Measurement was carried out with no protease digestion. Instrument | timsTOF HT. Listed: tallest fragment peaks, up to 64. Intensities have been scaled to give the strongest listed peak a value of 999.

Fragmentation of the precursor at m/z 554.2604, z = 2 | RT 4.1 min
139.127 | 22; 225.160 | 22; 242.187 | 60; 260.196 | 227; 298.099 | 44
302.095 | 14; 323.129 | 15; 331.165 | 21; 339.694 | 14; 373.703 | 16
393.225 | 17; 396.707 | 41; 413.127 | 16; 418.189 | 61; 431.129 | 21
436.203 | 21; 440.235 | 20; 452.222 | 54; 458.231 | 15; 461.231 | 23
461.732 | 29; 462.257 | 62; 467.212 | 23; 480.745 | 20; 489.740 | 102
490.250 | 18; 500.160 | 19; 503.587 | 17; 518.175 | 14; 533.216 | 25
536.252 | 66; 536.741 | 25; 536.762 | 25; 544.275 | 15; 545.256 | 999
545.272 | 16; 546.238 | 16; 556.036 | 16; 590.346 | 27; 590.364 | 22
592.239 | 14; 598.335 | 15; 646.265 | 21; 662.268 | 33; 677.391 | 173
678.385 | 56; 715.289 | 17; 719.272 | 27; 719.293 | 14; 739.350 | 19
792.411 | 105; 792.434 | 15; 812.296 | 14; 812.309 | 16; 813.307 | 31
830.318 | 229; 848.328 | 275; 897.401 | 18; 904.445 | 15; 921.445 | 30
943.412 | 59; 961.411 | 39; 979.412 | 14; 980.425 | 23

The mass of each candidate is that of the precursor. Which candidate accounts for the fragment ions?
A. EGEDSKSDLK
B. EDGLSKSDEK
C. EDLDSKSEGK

A = EGEDSKSDLK. The matched b and y ions number 13 for A, 3 for B and 2 for C.

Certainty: confident
Peak assignments: 545.26 is precursor-H2O++ | 848.33 is b8 | 830.32 is b8-H2O | 260.20 is y2 | 677.39 is y6 | 792.41 is y7 | 489.74 is y9++ | 462.26 is y4 | 242.19 is y2-H2O | 943.41 is b9-H2O | 452.22 is y8-H2O++ | 298.10 is b3-H2O | 396.71 is y7++ | 961.41 is b9 | 921.45 is y8 | 590.35 is y5 | 461.23 is y8++ | 646.27 is b6 | 500.16 is b5-H2O | 715.29 is b7-H2O | 413.13 is b4-H2O | 518.18 is b5